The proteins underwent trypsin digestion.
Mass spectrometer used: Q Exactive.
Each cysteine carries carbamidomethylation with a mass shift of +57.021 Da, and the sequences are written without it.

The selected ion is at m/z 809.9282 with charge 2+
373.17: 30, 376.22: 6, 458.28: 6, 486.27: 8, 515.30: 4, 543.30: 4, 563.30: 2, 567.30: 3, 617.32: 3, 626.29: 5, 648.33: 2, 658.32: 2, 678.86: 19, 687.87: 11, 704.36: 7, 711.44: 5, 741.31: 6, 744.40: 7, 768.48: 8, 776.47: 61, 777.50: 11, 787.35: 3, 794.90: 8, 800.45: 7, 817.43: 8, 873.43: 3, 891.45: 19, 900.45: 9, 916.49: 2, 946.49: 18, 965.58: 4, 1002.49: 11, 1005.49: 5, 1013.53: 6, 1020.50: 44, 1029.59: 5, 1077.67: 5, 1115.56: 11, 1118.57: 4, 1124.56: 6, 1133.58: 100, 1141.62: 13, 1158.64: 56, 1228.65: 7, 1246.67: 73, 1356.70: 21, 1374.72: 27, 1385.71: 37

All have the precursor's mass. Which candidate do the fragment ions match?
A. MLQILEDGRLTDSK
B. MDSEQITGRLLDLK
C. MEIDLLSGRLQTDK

MLQILEDGRLTDSK, option A.

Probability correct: 0.99
Identified fragments: 1133.58: y10; 1246.67: y11; 1020.50: y9; 1385.71: b12; 1374.72: y12; 1356.70: y12-H2O; 678.86: y12-H2O++; 891.45: y8; 687.87: y12++; 1115.56: y10-H2O; 1002.49: y9-H2O; 900.45: b8; 486.27: b4; 744.40: y13++; 1228.65: y11-H2O; 458.28: a4; 873.43: y8-H2O; 567.30: y10++; 563.30: y5